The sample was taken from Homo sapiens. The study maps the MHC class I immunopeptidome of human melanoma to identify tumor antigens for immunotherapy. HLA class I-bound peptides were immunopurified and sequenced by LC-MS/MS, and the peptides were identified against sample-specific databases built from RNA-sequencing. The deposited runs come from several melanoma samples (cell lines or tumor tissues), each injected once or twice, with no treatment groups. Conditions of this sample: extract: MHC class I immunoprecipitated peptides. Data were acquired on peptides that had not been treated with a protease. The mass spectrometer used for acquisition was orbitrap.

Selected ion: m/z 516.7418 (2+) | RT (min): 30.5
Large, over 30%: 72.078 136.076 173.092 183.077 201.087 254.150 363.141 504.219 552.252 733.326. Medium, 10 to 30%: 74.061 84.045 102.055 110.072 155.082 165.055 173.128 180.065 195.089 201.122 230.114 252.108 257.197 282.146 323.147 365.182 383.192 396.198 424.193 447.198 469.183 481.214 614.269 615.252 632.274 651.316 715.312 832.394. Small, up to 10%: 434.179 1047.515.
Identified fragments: 447.198: y4, 504.219: y5 +G, 632.274: y6 +Q, 733.326: y7 +T, 832.394: y8 +V, 201.087: b2 +EA, 615.252: y6-17, 715.312: y7-18, 183.077: b2-18, 282.146: b3-18, 383.192: b4-18, 102.055: a1, 173.092: a2, 173.128: VT-28 internal, 195.089: GH internal, 201.122: VT internal, 230.114: TQ internal, 252.108: GHG internal, 323.147: QGH internal, 424.193: TQGH internal, 74.061: immonium T, 84.045: immonium E-18, 110.072: immonium H, 136.076: immonium Y
Best candidate: EAVTQGHGAY
ID confidence: 99%
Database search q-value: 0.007
Observed mass: 1031.469 Da
Stretches of unproven order: E1-A2, H7-Y10